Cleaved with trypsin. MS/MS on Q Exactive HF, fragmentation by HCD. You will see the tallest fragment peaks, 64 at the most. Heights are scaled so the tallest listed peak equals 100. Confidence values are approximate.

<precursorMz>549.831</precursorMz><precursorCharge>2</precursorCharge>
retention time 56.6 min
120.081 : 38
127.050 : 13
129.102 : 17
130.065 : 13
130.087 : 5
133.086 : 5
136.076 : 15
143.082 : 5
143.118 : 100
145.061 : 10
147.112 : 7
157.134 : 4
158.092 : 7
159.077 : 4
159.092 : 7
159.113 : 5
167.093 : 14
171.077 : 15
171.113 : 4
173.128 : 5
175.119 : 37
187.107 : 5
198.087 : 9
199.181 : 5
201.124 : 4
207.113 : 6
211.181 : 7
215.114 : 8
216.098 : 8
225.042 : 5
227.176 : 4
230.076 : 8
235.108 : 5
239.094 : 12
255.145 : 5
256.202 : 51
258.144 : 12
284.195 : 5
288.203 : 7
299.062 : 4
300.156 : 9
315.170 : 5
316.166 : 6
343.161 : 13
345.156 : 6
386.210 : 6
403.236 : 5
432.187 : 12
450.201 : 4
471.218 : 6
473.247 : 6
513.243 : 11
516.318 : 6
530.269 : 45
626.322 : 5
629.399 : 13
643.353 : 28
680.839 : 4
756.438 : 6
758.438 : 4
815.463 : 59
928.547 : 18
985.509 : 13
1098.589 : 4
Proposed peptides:
1) (cam)-LLGELLLDR - 0.45
2) (cam)-LLGELILDR - 0.45
Measured neutral mass: 1097.647 Da
Marked peaks, taking the likeliest candidate: 175.119 y(1) | 516.318 y(4) | 629.399 y(5) | 758.438 y(6) | 815.463 y(7) | 928.547 y(8) | 171.113 b(1) | 284.195 b(2) | 158.092 y(1)-NH3 | 143.118 a(1) | 256.202 a(2) | 300.156 int. LGE